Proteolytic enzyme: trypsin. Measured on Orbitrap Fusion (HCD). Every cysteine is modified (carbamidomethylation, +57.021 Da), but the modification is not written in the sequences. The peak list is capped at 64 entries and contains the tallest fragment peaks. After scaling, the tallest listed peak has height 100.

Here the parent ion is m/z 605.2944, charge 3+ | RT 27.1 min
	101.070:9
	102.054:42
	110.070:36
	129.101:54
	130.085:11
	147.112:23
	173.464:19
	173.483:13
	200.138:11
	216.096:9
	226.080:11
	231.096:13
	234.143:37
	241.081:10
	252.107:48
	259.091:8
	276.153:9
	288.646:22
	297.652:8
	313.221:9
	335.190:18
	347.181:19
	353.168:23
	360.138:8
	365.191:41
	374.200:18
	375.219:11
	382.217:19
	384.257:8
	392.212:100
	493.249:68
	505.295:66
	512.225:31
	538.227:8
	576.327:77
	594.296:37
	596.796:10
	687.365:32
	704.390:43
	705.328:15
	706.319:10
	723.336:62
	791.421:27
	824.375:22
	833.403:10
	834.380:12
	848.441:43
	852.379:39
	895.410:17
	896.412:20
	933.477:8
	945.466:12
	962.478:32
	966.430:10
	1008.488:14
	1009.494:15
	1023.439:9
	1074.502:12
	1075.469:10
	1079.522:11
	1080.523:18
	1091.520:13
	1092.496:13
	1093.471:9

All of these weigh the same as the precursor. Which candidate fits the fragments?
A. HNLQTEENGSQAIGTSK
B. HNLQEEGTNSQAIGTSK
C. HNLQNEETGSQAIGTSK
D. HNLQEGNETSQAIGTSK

A
In terms of matched b and y ions, the counts are 22 for A, 15 for B, 16 for C and 15 for D.

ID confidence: 0.99
Peak labels: y4 (392.212), y6 (576.327), b4 (493.249), y5 (505.295), b6 (723.336), y1-H2O (129.101), b2 (252.107), y9 (848.441), y7 (704.390), E immonium (102.054), b3 (365.191), b7 (852.379), b5 (594.296), y2 (234.143), H immonium (110.070), y7-NH3 (687.365), y10 (962.478), b9²⁺ (512.225), y8 (791.421), y1 (147.112), b6-H2O²⁺ (353.168), b5-H2O²⁺ (288.646), b3-H2O (347.181), y4-H2O (374.200), y3 (335.190), b6-H2O (705.328), internal TE (231.096), y11 (1091.520), y10-NH3 (945.466), y11-NH3 (1074.502), b16²⁺ (834.380), y1-NH3 (130.085), b8 (966.430), internal EE-H2O (241.081), b9 (1023.439), internal SQ (216.096), Q immonium (101.070), b5²⁺ (297.652), internal TEE (360.138), internal EE (259.091)
Probably co-isolated: KALAGGGYDVEK [z=2] - b2 (200.138), y2 (276.153), b3 (313.221), y3 (375.219), b4 (384.257), y8 (824.375), y9 (895.410), y10 (1008.488)